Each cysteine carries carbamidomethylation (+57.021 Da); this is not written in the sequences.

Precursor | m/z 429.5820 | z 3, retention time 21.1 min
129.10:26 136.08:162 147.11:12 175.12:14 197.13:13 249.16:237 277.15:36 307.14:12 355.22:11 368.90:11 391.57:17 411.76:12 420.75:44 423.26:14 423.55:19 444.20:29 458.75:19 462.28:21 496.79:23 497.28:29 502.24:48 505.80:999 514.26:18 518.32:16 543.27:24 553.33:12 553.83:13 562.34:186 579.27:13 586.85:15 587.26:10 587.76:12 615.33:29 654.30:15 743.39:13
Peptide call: YISTLIRHQR, near certain, 99%
Elemental formula: C57H95N19O15 | Calculated monoisotopic mass: 1285.7255 Da | Cleavages seen: 6 of 9
Peak annotations:
- 505.80: y8^2
- 249.16: a2
- 562.34: y9^2
- 136.08: Imm-Y
- 277.15: b2
- 497.28: y8-NH3^2
- 496.79: y8-H2O^2
- 462.28: y7^2
- 175.12: y1
- 553.83: y9-NH3^2
- 411.76: y6^2
- 553.33: y9-H2O^2
- 355.22: y5^2

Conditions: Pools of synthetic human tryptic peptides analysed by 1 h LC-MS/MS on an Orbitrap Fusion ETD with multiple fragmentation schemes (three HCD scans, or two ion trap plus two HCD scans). Conditions of this sample: run type: standard. The experiment used HCD for fragmentation. Material: synthetic peptides.